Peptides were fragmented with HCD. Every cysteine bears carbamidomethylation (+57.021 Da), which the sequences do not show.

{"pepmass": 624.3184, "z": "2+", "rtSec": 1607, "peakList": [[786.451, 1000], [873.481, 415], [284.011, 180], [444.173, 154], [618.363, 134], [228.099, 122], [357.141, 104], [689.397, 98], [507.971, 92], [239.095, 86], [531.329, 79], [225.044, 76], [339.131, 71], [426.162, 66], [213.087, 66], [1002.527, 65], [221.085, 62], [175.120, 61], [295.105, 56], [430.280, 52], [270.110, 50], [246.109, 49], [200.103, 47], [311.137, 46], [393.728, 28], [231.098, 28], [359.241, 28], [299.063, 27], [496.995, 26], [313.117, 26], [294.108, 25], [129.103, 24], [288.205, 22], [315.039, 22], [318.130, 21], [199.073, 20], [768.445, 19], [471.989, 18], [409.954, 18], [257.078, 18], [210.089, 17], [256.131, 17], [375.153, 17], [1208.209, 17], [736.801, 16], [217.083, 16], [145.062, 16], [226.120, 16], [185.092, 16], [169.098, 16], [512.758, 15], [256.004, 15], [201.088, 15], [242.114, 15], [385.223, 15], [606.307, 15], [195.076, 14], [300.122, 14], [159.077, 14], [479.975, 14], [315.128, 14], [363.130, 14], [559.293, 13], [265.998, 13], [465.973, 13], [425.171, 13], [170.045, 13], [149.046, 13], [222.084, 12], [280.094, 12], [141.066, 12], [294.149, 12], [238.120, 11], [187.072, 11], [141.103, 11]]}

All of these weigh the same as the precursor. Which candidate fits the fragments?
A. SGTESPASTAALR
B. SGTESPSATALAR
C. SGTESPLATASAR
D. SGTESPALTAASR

A, that is, SGTESPASTAALR. Match counts for b and y ions: 14 for A, 12 for B, 9 for C and 10 for D.

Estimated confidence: 99%
Peaks accounted for: 141.066 = int. GT-H2O, 141.103 = int. PA-CO, 145.062 = b2, 159.077 = int. GT, 169.098 = int. PA, 175.120 = y1, 185.092 = int. SP, 199.073 = int. ES-H2O, 213.087 = int. TE-H2O, 217.083 = int. ES, 228.099 = b3-H2O, 231.098 = int. TE, 238.120 = int. SPA-H2O, 246.109 = b3, 256.131 = int. SPA, 288.205 = y2, 300.122 = int. TES-H2O, 318.130 = int. TES, 357.141 = b4-H2O, 359.241 = y3, 375.153 = b4, 393.728 = y8²⁺, 430.280 = y4, 444.173 = b5-H2O, 531.329 = y5, 618.363 = y6, 689.397 = y7, 768.445 = y8-H2O, 786.451 = y8, 873.481 = y9, 1002.527 = y10